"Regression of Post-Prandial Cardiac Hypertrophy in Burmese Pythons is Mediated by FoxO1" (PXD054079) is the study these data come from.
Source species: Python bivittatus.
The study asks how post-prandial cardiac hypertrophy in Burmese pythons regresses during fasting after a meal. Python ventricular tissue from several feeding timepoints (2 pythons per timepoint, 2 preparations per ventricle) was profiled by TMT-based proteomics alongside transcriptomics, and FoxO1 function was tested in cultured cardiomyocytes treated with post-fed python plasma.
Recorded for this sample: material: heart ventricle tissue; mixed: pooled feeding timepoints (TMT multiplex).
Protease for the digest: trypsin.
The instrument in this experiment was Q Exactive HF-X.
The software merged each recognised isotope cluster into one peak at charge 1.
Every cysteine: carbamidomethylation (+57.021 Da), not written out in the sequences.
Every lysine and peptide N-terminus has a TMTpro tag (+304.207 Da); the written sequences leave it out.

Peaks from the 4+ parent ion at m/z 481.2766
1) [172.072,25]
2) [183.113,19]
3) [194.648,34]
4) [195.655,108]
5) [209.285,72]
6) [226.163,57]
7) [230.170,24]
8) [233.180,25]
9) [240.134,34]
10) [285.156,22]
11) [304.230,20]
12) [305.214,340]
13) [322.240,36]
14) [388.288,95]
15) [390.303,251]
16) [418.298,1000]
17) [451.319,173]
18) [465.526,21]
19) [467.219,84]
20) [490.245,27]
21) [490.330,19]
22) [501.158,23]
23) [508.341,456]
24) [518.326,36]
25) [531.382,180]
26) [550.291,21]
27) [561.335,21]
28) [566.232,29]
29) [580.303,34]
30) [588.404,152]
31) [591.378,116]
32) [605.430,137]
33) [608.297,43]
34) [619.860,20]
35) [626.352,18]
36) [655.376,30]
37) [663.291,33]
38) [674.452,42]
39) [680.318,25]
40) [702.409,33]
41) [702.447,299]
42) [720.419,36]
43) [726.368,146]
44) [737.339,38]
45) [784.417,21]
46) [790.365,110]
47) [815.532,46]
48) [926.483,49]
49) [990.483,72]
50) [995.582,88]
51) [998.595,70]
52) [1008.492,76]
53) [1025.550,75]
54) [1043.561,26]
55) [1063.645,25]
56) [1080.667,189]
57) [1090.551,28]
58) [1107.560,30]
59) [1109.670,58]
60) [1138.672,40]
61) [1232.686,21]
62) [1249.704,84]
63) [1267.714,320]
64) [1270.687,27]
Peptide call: no peptide assigned